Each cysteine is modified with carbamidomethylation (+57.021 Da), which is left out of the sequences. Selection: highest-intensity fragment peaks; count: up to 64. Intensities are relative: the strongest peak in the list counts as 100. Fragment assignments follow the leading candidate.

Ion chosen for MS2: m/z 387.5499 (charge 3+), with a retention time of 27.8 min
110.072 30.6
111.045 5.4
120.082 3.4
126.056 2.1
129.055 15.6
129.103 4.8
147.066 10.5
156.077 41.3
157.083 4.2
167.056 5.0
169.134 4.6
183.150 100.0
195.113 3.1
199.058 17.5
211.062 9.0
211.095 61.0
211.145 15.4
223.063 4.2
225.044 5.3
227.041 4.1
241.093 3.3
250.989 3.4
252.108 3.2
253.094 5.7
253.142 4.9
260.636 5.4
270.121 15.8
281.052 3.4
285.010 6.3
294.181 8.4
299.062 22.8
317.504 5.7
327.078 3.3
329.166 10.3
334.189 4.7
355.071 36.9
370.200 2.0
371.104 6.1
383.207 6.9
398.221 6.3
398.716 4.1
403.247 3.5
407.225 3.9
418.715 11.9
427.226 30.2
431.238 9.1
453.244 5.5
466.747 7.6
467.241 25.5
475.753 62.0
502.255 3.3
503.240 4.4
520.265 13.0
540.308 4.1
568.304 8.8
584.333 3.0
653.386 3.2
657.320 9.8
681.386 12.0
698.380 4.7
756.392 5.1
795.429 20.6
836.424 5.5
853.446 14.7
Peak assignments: 156.08 is y1+, 270.12 is y2+, 383.21 is y3+, 520.27 is y4+, 260.64 is y4++, 657.32 is y5+, 329.17 is y5++, 756.39 is y6+, 853.45 is y7+, 427.23 is y7++, 475.75 is y8++, 317.50 is y8+++, 211.15 is b2+, 252.11 is y2-H2O+, 253.09 is y2-NH3+, 502.26 is y4-H2O+, 503.24 is y4-NH3+, 836.42 is y7-NH3+, 418.72 is y7-NH3++, 467.24 is y8-NH3++, 183.15 is a2+, 195.11 is internal-PP, 294.18 is internal-PPV, 334.19 is internal-PVH, 568.30 is internal-PPVHH, 584.33 is internal-PVHHL, 681.39 is internal-PPVHHL, 698.38 is internal-PVHHLN, 110.07 is imm(H), 157.08 is y1+ isotope
First choice: PIPPVHHLNH
Certainty: 0.99
Molecular formula: C54H81N17O12; Calculated monoisotopic mass: 1159.6251 Da; Intensity explained: 60%; Backbone bonds with an ion: 8 of 9; Taxon: Homo sapiens; Measured neutral mass: 1159.628 Da; Order taken from the database: P1-I2

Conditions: Organism of origin: Homo sapiens. Which fragmentation method? HCD.